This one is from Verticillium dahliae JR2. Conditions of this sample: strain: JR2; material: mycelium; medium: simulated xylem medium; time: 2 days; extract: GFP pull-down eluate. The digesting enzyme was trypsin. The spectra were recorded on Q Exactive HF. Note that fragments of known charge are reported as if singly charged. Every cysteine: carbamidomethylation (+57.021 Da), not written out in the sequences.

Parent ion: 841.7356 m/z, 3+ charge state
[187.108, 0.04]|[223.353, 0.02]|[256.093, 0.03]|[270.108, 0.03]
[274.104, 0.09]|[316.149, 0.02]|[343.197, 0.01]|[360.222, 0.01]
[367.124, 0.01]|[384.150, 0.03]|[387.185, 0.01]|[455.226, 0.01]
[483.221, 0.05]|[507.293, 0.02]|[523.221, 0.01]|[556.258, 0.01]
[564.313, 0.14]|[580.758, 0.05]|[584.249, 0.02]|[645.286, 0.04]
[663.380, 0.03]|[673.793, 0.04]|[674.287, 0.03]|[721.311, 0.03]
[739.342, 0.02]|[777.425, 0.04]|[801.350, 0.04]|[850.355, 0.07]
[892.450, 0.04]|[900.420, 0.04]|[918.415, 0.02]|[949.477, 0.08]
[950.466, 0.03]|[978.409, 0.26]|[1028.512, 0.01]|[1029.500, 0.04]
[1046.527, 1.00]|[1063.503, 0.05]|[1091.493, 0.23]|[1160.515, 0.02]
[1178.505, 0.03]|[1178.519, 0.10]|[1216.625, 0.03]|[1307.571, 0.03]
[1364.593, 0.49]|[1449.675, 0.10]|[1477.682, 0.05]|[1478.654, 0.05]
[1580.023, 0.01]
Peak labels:
mz,ion
360.222,y3 +NVK
507.293,y4 +F
564.313,y5 +G
663.380,y6 +V
777.425,y7 +N
892.450,y8 +D
949.477,y9 +G
1046.527,y10 +P
1216.625,y12 +GL
187.108,b2 +SV
316.149,b3 +E
584.249,b5 +MH
721.311,b6 +H
850.355,b7 +E
978.409,b8 +Q
1091.493,b9 +L
1178.519,b10 +S
1307.571,b11 +E
1364.593,b12 +G
1477.682,b13 +L
739.342,b13^2
343.197,y3-NH3
1028.512,y10-H2O
1029.500,y10-NH3
1160.515,b10-H2O
580.758,b10-H2O^2
645.286,b11-H2O^2
673.793,b12-H2O^2
674.287,b12-NH3^2
556.258,a5
1063.503,a9
1449.675,a13
256.093,int SEG-H2O
270.108,int PGD
274.104,int SEG
384.150,int PGDN
387.185,int LSEG
483.221,int PGDNV
Leading candidate: SVEMHHEQLSEGLPGDNVGFNVK
Conf.: 99%
Modified residues: none
Formula: C108H167N31O37S
Mass error: -0.4 ppm
Explained intensity: 93%
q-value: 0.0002
Order taken from the database: S1-V2, M4-H5, N21-K23